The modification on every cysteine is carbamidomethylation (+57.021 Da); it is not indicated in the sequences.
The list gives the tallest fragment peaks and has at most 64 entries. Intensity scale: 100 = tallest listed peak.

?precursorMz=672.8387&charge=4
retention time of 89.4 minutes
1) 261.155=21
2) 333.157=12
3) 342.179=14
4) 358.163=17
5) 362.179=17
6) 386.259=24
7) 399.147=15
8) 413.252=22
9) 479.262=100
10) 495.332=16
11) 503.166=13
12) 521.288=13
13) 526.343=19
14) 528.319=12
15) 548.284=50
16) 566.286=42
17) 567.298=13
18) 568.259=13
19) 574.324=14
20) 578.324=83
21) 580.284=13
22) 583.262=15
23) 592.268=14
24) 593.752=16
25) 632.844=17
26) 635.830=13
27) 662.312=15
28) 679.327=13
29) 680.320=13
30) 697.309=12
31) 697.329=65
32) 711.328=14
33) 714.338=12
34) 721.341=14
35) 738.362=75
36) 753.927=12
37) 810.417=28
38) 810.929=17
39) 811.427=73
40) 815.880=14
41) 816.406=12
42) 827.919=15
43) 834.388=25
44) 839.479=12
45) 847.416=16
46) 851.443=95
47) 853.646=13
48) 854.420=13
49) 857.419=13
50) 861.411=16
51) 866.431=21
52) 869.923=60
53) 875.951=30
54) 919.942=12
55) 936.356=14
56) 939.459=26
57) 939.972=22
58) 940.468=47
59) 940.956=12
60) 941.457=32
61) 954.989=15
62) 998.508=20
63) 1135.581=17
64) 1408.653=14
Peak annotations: 261.155 y2 +NK | 578.324 y5 +VFA | 738.362 y6 +C | 851.443 y7 +L | 1135.581 y10 +NAV | 810.929 y14(2+) | 939.972 y16(2+) +EE | 479.262 b4 | 566.286 b5 +S | 697.329 b6 +M | 810.417 b7 +L | 939.459 b8 +E | 592.268 b10(2+) +ED | 834.388 b14(2+) | 869.923 b15(2+) +A | 580.284 b15(3+) | 721.341 y6-NH3 | 866.431 y15-H2O(2+) | 362.179 b3-H2O | 548.284 b5-H2O | 679.327 b6-H2O | 583.262 b10-H2O(2+) | 861.411 b15-NH3(2+) | 333.157 int(FAN) | 358.163 int(DEL) | 413.252 int(KNAV) | 940.468 y16(2+) M+1
First choice: HELVSMLEEDELKNAVLCVFANK, 99%
Theoretical neutral mass: 2687.3299 Da
Protein match: ADP-ribosylation factor-like protein 1 (BJG266_LOCUS20385, A0A818W486)
Position in protein: 104-126
Observed mass: 2687.326 Da
Stretches of unproven order: H1-V4, E11-K13, V19-A21, N22-K23

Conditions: The sample comes from Adineta vaga. Experimental condition: material: whole animal soluble protein extract. Proteolysis: trypsin. Analysis was carried out on timsTOF Pro.